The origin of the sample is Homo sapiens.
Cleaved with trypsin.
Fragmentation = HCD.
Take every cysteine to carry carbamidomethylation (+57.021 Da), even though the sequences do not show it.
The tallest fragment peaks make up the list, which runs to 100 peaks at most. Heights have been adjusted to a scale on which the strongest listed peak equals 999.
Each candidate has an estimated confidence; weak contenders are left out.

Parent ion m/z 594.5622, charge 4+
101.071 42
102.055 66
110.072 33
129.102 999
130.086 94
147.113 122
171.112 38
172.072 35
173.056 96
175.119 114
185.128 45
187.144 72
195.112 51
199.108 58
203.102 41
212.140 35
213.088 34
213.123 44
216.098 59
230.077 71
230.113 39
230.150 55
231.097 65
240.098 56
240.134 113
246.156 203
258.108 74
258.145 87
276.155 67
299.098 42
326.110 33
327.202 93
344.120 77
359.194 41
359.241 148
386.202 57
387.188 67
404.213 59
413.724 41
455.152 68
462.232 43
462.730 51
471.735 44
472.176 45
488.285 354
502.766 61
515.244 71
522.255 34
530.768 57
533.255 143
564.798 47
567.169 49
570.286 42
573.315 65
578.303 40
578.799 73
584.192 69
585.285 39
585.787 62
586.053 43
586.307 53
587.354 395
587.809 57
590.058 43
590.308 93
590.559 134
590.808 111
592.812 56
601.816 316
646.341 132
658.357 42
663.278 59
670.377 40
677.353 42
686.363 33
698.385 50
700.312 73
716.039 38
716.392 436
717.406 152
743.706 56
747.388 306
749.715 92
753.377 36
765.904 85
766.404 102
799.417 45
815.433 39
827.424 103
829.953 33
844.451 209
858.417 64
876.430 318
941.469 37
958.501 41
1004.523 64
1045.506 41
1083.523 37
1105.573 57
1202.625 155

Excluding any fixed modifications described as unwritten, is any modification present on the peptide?
No reportable modification.

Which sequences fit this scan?
KTETQEKNTLPTKETIEQEK (firm)

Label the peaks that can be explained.
147.113: y1, 276.155: y2, 404.213: y3, 533.255: y4, 646.341: y5, 747.388: y6, 876.430: y7, 1004.523: y8, 502.766: y8^2+, 1105.573: y9, 1202.625: y10, 601.816: y10^2+, 658.357: y11^2+, 765.904: y13^2+, 829.953: y14^2+, 958.501: y16^2+, 716.039: y18^3+, 749.715: y19^3+, 230.150: b2, 359.194: b3, 530.768: b9^2+, 686.363: b12^2+, 743.706: b19^3+, 129.102: y1-H2O, 130.086: y1-NH3, 258.145: y2-H2O, 386.202: y3-H2O, 387.188: y3-NH3, 515.244: y4-H2O, 858.417: y7-H2O, 592.812: y10-H2O^2+, 212.140: b2-H2O, 213.123: b2-NH3, 570.286: b5-H2O, 700.312: b6-NH3, 827.424: b7-H2O, 941.469: b8-H2O, 522.255: b9-NH3^2+, 578.303: b10-H2O^2+, 578.799: b10-NH3^2+, 677.353: b12-H2O^2+, 590.058: p-H2O^4+, 590.308: p-NH3^4+, 327.202: internal PTK, 670.377: internal PTKETI, 101.071: immonium Q, 102.055: immonium E, 590.559: p-NH3^4+ isotope, 590.808: p-NH3^4+ 2nd isotope, 766.404: y13^2+ isotope

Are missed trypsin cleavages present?
The sequence shows 3: after K1, K7 and K13.

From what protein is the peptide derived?
Thymosin beta-10 (TMSB10, P63313), residues 20 to 39.

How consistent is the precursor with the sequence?
Against the calculated m/z of 594.5630, the error is -1.3 ppm.